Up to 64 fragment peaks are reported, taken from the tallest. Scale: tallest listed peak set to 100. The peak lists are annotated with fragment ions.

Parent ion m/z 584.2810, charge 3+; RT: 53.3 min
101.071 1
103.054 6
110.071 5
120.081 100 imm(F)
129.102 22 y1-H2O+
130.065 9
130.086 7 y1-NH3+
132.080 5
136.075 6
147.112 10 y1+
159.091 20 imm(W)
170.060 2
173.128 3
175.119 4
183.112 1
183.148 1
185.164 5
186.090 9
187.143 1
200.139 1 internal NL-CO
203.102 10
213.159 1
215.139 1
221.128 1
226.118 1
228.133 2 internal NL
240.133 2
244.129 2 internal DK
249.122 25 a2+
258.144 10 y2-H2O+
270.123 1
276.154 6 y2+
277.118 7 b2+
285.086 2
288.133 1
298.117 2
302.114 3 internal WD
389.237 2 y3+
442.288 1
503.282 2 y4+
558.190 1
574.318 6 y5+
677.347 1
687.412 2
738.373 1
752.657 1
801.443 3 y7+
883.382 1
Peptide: FEWDEDKNLANIEK
ID confidence: 0.99
Mods: none
Monoisotopic mass: 1749.8210 Da
Error: +0.1 ppm
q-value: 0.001
Source protein: BrnT family toxin (HMPREF9195_00507, A0AA87NVU7)
Location: 12-25
Order taken from the database: F1-E2, W3-K7, N8-L9

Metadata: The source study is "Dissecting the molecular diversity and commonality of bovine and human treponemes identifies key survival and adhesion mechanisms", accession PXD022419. Recorded for this sample: material: cell pellet. Cleavage enzyme: trypsin. Mass spectrometer: Q Exactive.